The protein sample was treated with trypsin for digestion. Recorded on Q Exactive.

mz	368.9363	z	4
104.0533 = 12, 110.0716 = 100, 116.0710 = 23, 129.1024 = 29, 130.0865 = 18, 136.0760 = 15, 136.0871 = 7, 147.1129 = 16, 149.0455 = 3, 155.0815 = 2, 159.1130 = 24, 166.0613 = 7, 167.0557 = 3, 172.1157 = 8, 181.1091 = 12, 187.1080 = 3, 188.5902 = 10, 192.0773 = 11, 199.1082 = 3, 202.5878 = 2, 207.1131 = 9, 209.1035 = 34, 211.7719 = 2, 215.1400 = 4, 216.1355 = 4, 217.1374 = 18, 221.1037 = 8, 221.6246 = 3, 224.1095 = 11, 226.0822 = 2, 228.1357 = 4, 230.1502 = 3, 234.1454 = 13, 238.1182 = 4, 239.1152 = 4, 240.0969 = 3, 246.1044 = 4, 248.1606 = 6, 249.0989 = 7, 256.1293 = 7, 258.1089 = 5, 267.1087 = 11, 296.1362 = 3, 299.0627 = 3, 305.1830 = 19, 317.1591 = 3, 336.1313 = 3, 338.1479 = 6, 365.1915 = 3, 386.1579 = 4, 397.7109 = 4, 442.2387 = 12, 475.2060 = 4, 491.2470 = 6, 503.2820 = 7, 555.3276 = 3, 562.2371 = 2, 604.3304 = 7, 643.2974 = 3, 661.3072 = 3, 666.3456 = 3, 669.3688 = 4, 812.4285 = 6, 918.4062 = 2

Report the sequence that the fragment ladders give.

Precursor (4+) at m/z 368.9363: neutral mass 1471.716 Da.

The y ions, taken from the C-terminus, build up from water plus a proton (19.018):
y1 147.1129: +128.0951 = K
y2 234.1454: +87.0325 = S
y3 305.1830: +71.0376 = A
y4 442.2387: +137.0557 = H
y5 555.3276: +113.0889 = L/I
y6 669.3688: +114.0412 = N
y7 812.4285: +143.0597 = E(+14.02)
The last y ion falls 660.29 short of MH+, which corresponds to unidentified residues

b ladder (N-terminus first), start = proton (1.007):
b2 209.1035: +208.0962 = tentatively A + H, order unknown
b3 338.1479: +129.0444 = E
b4 475.2060: +137.0581 = H
b5 562.2371: +87.0311 = S
b6 661.3072: +99.0701 = V
b8 918.4062: +257.0990 = tentatively A + W, or E + Q, order unknown

Together the steps give [gap 208.0962]EHSVE(me)NLHASK, with each open stretch written as its mass. L = Leu or Ile.

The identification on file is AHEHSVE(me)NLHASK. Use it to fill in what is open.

AH accounts for the 208.0962 gap (calc. 208.096).
The whole peptide comes to 1471.717 Da, against 1471.716 measured.

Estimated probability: 0.90
Identified fragments:
110.07	immonium H
129.10	y1-H2O
130.09	y1-NH3
147.11	y1
159.11	int. SV-CO
181.11	a2
187.11	int. SV
209.10	b2
216.14	y2-H2O
221.62	y4^2
228.14	int. NL
234.15	y2
239.12	int. HE-CO
240.10	int. E(me)N-H2O
249.10	int. HE-H2O
258.11	int. E(me)N
267.11	int. HE
296.14	int. HAS
305.18	y3
338.15	b3
365.19	int. NLH
397.71	y7-H2O^2
442.24	y4
475.21	b4
555.33	y5
562.24	b5
643.30	b6-H2O
661.31	b6
669.37	y6
812.43	y7
918.41	b8